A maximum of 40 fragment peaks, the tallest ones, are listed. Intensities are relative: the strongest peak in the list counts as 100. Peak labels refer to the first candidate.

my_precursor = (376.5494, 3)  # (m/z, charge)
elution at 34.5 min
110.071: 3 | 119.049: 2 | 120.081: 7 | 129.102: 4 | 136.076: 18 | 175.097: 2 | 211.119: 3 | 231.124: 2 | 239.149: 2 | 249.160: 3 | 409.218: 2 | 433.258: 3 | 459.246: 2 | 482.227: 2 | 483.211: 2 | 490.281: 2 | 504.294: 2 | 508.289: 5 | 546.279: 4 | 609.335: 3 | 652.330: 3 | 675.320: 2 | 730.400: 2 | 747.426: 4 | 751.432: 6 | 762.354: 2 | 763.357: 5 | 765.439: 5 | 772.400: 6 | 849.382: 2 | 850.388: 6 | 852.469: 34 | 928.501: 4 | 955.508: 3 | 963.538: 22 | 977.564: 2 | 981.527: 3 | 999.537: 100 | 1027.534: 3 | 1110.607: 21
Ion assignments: 999.537 is y8, 136.076 is Y immonium, 120.081 is F immonium, 772.400 is y6, 508.289 is y4, 928.501 is y7, 609.335 is y5, 981.527 is y8-H2O, 409.218 is y3, 490.281 is y4-H2O
Peptide call: KARYTVRSF (0.99)
Elemental formula: C51H82N16O13 | Calculated monoisotopic mass: 1126.6247 Da | Matched intensity: 49% | Backbone bonds with an ion: 6 of 8 | Protein: Large ribosomal subunit protein uL5 (RPL11, P62913) | Measured neutral mass: 1126.626 Da | Residues the ladder does not order: R7-F9
Probable co-eluting peptide: LYSSESHRF (3+, m/z 375.85): 459.246 is y3, 546.279 is y4, 675.320 is y5, 762.354 is y6, 849.382 is y7

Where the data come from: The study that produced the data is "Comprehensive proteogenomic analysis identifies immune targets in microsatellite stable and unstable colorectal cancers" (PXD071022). Species: Homo sapiens. The sample: material: primary tumor tissue (colon); clinical group: colorectal adenocarcinoma; extract: HLA class I peptides (W6/32 immunoprecipitation). Enzyme field: none; sample not digested. The mass spectrometer used for acquisition was Orbitrap Ascend.